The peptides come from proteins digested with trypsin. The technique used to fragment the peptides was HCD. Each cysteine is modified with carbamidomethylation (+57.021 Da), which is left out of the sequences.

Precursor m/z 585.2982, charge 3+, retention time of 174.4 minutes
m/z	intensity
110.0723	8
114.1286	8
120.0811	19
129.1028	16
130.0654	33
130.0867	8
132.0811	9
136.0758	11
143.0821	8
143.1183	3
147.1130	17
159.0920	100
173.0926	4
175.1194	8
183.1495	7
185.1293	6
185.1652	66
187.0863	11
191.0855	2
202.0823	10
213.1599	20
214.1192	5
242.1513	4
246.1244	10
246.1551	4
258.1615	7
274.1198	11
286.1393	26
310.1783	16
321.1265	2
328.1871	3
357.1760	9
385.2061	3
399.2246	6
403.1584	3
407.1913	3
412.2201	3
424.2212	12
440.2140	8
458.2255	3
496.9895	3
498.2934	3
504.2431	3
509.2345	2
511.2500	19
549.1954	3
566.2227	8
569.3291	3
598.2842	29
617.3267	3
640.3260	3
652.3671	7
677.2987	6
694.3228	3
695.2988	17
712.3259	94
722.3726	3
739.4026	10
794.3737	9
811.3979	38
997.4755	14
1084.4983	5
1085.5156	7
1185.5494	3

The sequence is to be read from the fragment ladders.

With a charge of 3+, the precursor at m/z 585.2982 amounts to 1752.873 Da as a neutral molecule.

With water plus a proton (19.018) as the starting point, the y ladder from the C-terminus reads:
y1 147.1130: +128.0952 = K
y2 310.1783: +163.0653 = Y
y3 424.2212: +114.0429 = N
y4 511.2500: +87.0288 = S
y5 598.2842: +87.0342 = S
y6 712.3259: +114.0417 = N
y7 811.3979: +99.0720 = V
y8 997.4755: +186.0776 = W
y9 1084.4983: +87.0228 = S
y10 1185.5494: +101.0511 = T
MH+ exceeds the last y ion by 568.33, corresponding to a gap that this step does not resolve

Stepping through the b ions from the N-terminus, beginning from a proton (1.007):
b2 213.1599: +212.1526 = perhaps L/I + V (order unknown)
b3 328.1871: +115.0272 = D
b4 385.2061: +57.0190 = G
b5 498.2934: +113.0873 = L/I
b6 569.3291: +71.0357 = A

Reading, N- to C-terminus: [212.1526]DGLATSWVNSSNYK (unresolved stretches are given as masses). Mass does not tell L from I, so L stands for either.

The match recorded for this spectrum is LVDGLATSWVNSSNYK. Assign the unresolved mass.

- LV: calculated 212.152, observed 212.1526
Calculated mass 1752.868 Da; observed 1752.873 Da.

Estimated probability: 0.99
Assignments:
m/z 129.10: y1-18
m/z 130.09: y1-17
m/z 136.08: Imm-Y
m/z 147.11: y1
m/z 159.09: Imm-W
m/z 173.09: AT internal
m/z 185.13: LA internal
m/z 185.17: a2
m/z 202.08: NS internal
m/z 213.16: b2
m/z 214.12: VN internal
m/z 242.15: GLA internal
m/z 246.12: SW-28 internal
m/z 274.12: SW internal
m/z 286.14: DGL internal
m/z 310.18: y2
m/z 328.19: b3
m/z 357.18: DGLA internal
m/z 385.21: b4
m/z 403.16: NSSN internal
m/z 407.19: y3-17
m/z 424.22: y3
m/z 498.29: b5
m/z 511.25: y4
m/z 569.33: b6
m/z 598.28: y5
m/z 652.37: b7-18
m/z 694.32: y6-18
m/z 695.30: y6-17
m/z 712.33: y6
m/z 739.40: b8-18
m/z 794.37: y7-17
m/z 811.40: y7
m/z 997.48: y8
m/z 1084.50: y9
m/z 1185.55: y10